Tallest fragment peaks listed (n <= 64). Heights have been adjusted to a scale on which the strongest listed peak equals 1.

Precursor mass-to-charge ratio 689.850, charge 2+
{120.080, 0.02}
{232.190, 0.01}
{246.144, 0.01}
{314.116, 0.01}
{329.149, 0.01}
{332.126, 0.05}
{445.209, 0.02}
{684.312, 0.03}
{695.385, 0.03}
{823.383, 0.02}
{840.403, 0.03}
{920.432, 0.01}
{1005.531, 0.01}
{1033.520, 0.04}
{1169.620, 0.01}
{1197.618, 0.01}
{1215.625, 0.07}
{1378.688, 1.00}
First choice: (-17.03)-QGRLMDRPIFY - 0.90
Modifications: cyclisation to pyroglutamate on the N-terminus; Monoisotopic mass: 1377.6863 Da; Bonds covered: 3 of 10; Protein: N-acetylgalactosamine-6-sulfatase (GALNS, P34059); Precursor neutral mass: 1377.685 Da; Residues the ladder does not order: Q1-D6, R7-I9
Ion assignments: 329.149 -> y2; 695.385 -> y5; 684.312 -> b6; 1197.618 -> b10; 823.383 -> b7-17; 920.432 -> b8-17; 1033.520 -> b9-17; 1169.620 -> a10; 1378.688 -> prec; 120.080 -> Imm-F

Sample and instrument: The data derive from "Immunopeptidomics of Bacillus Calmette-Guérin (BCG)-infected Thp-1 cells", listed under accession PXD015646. Sample conditions: organism: Homo sapiens infected with Mycobacterium bovis BCG; strain: THP-1; material: macrophage-like cells (PMA-differentiated); treatment: infection with BCG-GFP; extract: HLA class I-bound peptides (W6/32 immunoprecipitation); fraction: pooled odd HPLC fractions. A protease was not used on the sample before the peptides were measured. What were the spectra measured on? Orbitrap Fusion Lumos.